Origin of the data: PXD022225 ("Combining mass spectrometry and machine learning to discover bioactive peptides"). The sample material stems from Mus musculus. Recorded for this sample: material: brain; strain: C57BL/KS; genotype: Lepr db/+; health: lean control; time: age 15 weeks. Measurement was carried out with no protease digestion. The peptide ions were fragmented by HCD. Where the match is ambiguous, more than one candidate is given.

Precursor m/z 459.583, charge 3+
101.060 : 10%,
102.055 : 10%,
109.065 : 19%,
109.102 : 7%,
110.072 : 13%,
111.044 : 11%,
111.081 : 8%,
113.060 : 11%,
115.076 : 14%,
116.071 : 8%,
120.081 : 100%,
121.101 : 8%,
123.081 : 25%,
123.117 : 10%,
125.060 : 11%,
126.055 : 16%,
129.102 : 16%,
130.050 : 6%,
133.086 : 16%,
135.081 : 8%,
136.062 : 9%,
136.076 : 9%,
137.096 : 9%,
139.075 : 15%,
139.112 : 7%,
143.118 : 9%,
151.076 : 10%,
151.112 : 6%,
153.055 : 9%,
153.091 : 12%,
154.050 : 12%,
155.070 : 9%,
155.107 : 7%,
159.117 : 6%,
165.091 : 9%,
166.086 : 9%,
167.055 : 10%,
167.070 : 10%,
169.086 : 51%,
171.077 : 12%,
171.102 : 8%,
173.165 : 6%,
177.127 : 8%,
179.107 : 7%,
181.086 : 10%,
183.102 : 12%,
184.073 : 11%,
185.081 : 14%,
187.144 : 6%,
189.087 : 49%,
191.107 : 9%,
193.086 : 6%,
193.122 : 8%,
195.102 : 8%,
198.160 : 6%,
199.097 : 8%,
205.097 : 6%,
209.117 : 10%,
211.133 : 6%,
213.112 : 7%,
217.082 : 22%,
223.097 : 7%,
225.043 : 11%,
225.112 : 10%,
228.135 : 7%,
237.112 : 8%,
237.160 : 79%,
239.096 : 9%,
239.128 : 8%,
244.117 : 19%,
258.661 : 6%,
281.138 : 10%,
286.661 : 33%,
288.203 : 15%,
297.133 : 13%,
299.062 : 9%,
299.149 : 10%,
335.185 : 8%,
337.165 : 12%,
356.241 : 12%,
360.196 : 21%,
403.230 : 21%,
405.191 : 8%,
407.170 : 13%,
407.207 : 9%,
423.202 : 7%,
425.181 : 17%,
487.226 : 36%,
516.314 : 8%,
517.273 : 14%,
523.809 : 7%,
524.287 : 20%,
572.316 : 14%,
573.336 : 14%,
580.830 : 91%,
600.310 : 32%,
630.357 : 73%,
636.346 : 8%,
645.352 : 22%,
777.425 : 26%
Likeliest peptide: SENRIFGGLDRL
Confidence: secure, 99%
Molecular formula: C59H97N19O19 | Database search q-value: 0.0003 | From protein: Acidic leucine-rich nuclear phosphoprotein 32 family member B (Anp32b, Q9EST5) | Position in protein: 72-83 | Species: Mus musculus | Observed mass: 1375.727 Da | Order not fixed by the main ion series: R11-L12
Labelled peaks:
- 102.055: imm(E)
- 120.081: imm(F)
- 189.087: a2
- 217.082: b2
- 228.135: int. GGL
- 244.117: b4 2+
- 258.661: y4 2+
- 288.203: y2
- 403.230: y3
- 487.226: b4
- 516.314: y4
- 523.809: y9 2+
- 572.316: y10-NH3 2+
- 573.336: y5
- 580.830: y10 2+
- 600.310: b5
- 630.357: y6
- 636.346: y11-H2O 2+
- 645.352: y11 2+
- 777.425: y7